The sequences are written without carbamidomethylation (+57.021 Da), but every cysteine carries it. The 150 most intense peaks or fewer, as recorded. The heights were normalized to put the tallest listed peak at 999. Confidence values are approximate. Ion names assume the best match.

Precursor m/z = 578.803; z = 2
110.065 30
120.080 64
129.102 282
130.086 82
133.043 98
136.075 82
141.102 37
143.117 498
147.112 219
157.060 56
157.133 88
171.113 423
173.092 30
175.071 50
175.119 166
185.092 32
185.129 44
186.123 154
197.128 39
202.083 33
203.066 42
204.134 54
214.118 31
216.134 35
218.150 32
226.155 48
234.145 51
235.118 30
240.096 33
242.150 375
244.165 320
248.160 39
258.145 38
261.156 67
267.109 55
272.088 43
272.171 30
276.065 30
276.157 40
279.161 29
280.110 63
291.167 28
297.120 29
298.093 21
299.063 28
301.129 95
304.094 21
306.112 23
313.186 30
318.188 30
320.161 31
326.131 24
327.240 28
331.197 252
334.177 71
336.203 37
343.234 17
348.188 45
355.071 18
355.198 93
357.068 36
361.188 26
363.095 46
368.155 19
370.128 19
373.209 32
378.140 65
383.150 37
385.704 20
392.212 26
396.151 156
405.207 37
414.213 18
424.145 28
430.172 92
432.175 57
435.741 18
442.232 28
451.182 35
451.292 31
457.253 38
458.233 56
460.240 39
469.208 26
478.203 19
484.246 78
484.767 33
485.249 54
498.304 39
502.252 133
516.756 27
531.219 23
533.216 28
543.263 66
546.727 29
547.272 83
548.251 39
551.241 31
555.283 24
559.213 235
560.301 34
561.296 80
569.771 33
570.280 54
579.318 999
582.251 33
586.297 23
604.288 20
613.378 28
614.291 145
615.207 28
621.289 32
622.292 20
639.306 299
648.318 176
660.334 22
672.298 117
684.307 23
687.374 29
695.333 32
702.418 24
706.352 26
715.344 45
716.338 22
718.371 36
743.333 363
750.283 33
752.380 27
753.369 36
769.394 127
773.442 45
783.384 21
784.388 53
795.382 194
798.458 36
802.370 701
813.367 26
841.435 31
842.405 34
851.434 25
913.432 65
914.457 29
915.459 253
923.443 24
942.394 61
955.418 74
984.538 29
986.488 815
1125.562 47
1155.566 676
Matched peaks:
* 147.112 = y1 +K
* 244.165 = y2 +P
* 373.209 = y3 +E
* 502.252 = y4 +E
* 639.306 = y5 +H
* 320.161 = y5 2+
* 802.370 = y6 +Y
* 915.459 = y7 +I
* 458.233 = y7 2+
* 986.488 = y8 +A
* 171.113 = b2 +AV
* 242.150 = b3 +A
* 784.388 = b7
* 913.432 = b8 +E
* 129.102 = y1-H2O
* 130.086 = y1-NH3
* 226.155 = y2-H2O
* 355.198 = y3-H2O
* 484.246 = y4-H2O
* 621.289 = y5-H2O
* 143.117 = a2
* 570.280 = p-NH3 2+
* 157.133 = internal AI-CO
* 185.129 = internal AI
* 267.109 = internal HE
* 301.129 = internal YH
* 378.140 = internal HEE-H2O
* 396.151 = internal HEE
* 414.213 = internal IYH
* 430.172 = internal YHE
* 485.249 = internal AIYH
* 559.213 = internal YHEE
* 136.075 = immonium Y
* 622.292 = y5-H2O 13C
Match: AVAIYHEEPK (confident, 99%)
Mods: none
Chemical formula: C53H81N13O16
Termini: one end was not made by the enzyme
Order not shown by the fragments: A1-V2

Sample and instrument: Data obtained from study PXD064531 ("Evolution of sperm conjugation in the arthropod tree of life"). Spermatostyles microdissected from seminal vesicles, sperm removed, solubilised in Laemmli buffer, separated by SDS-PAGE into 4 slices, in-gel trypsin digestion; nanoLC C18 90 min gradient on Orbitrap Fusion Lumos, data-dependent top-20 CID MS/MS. Digested with trypsin. The experiment used Orbitrap Fusion Lumos as its mass spectrometer.